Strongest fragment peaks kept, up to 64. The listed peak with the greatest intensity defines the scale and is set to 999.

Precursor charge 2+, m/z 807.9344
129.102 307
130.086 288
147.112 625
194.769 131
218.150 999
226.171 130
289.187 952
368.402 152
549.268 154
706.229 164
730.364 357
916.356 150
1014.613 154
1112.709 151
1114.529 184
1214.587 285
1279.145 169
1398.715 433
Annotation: y_1-H2O (129.102), y_1-NH3 (130.086), y_1 (147.112), y_2 (218.150), y_3 (289.187), b_6 (730.364), b_10 (1114.529)
Ranking:
#1 RQMISNPEGTVIAAK (confidence 90%)
PTMs: none
Calculated mass: 1613.8559 Da
Share of listed intensity explained: 64%
Cleavages seen: 5 of 14
Source protein: Chaperone protein DnaK (dnaK, A0A060HMF2)
Position in protein: 60-74
Protein's organism: Nitrososphaera viennensis
Precursor neutral mass: 1613.854 Da
Stretches of unproven order: R1-N6, P7-T10, V11-I12

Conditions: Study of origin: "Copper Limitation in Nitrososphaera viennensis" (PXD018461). The sample was taken from Nitrososphaera viennensis EN76. The sample: strain: EN76; material: cells; treatment: copper limitation (TETA chelator); time: 13 days; extract: TRIzol protein extract. Proteolysis was carried out with trypsin. Analysis was carried out on Q Exactive Plus. Processing: isotope clusters collapsed and converted to charge 1; other peaks left as measured.